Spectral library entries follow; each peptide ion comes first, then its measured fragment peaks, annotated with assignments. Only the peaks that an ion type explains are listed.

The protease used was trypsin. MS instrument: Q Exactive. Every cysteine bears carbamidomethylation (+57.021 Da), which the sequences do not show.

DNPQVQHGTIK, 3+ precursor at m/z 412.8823
(101.070 22) = immonium Q
(110.071 85) = immonium H
(129.102 100) = y1-H2O
(130.086 75) = y1-NH3
(147.112 83) = y1
(195.087 15) = internal-HG
(198.123 31) = internal-PQ-CO
(200.138 12) = internal-QV-CO
(202.081 26) = a2
(212.065 17) = b2-H2O
(213.050 61) = b2-NH3
(226.118 99) = internal-PQ
(228.134 7) = internal-QV
(230.076 40) = b2
(260.196 20) = y2
(278.123 12) = internal-HGT-H2O
(278.165 9) = y5²⁺
(296.133 17) = internal-HGT
(325.185 12) = internal-PQV
(333.682 7) = y6-NH3²⁺
(365.192 7) = internal-VQH
(400.251 7) = y4-H2O
(418.263 47) = y4
(446.753 16) = y8-H2O²⁺
(504.283 15) = y9²⁺
(537.310 7) = y5-H2O
(555.325 54) = y5
(647.322 27) = internal-PQVQHG
(665.369 8) = y6-H2O
(666.355 19) = y6-NH3
(683.379 17) = y6
(782.451 52) = y7
(893.484 50) = y8-NH3
(910.505 7) = y8
Chance of being right: 0.99

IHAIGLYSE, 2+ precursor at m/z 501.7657
(102.055 14) = immonium E
(110.071 28) = immonium H
(130.049 18) = y1-H2O
(136.075 100) = immonium Y
(143.117 2) = internal-IG-CO
(148.060 65) = y1
(157.133 4) = internal-AI-CO
(171.112 2) = internal-IG
(181.108 4) = internal-HA-CO
(185.128 1) = internal-AI
(209.103 14) = internal-HA
(217.081 20) = y2-H2O
(223.107 6) = internal-YS-CO
(223.155 5) = a2
(235.091 53) = y2
(242.148 7) = internal-AIG
(251.104 6) = internal-YS
(251.150 35) = b2
(304.176 9) = b3-H2O
(322.186 50) = b3
(379.207 8) = internal-HAIG
(380.144 4) = y3-H2O
(435.271 4) = b4
(464.299 10) = a5
(492.292 36) = b5
(577.379 10) = a6
(605.374 26) = b6
Chance of being right: 0.99

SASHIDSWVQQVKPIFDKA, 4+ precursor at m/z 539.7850
(159.076 13) = b2
(159.092 84) = immonium W
(183.150 27) = internal-PI-CO
(200.140 9) = y2-H2O
(211.145 27) = internal-PI
(218.150 29) = y2
(225.098 31) = internal-SH
(228.135 20) = internal-VQ
(244.130 15) = internal-DK
(246.125 6) = internal-SW-CO
(257.125 11) = internal-QQ
(274.119 6) = internal-SW
(333.178 19) = y3
(338.182 27) = internal-SHI
(339.240 9) = internal-KPI
(355.174 13) = a4
(356.194 15) = internal-VQQ
(358.213 17) = internal-PIF
(365.158 12) = b4-H2O
(366.178 9) = internal-HID
(383.168 35) = b4
(453.209 22) = internal-SHID
(468.259 7) = a5
(473.241 37) = internal-PIFD
(480.246 32) = y4
(486.309 7) = internal-KPIF
(496.254 23) = b5
(601.335 40) = internal-PIFDK
(611.279 59) = b6
(670.318 6) = a7
(680.301 46) = b7-H2O
(690.383 100) = y6
(698.313 54) = b7
(818.475 27) = y7
(856.392 42) = a8
(866.381 53) = b8-H2O
(884.393 30) = b8
(917.544 25) = y8
(983.462 12) = b9
(1027.594 8) = y9-H2O
(1155.653 38) = y10-H2O
(1156.637 9) = y10-NH3
Chance of being right: 0.99

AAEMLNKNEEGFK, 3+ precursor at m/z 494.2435
(102.054 34) = immonium E
(104.054 19) = immonium M
(115.087 100) = a2
(120.081 41) = immonium F
(129.103 70) = y1-H2O
(130.087 35) = y1-NH3
(143.082 54) = b2
(147.113 40) = y1
(173.093 13) = internal-AE-CO
(201.088 31) = internal-AE
(233.096 20) = internal-EM-CO
(243.144 6) = internal-NK
(261.091 10) = internal-EM
(332.126 6) = internal-AEM
(351.203 12) = y3
(480.245 7) = y4
(605.304 8) = y10²⁺
(609.286 9) = y5
(723.329 30) = y6
(851.420 15) = y7
Chance of being right: 0.99

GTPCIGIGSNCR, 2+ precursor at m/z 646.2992
(131.081 3) = a2
(175.119 5) = y1
(228.135 2) = a3
(230.096 15) = internal-PC-CO
(238.119 3) = b3-H2O
(258.091 35) = internal-PC
(331.145 3) = internal-CIG
(371.175 6) = internal-PCI
(428.196 6) = internal-PCIG
(511.236 2) = b5-H2O
(536.227 3) = y4
(576.223 2) = y5-NH3
(593.246 43) = y5
(706.330 14) = y6
(746.327 5) = y7-NH3
(763.353 100) = y7
(876.437 63) = y8
(1036.468 31) = y9
(1133.524 32) = y10
Chance of being right: 0.99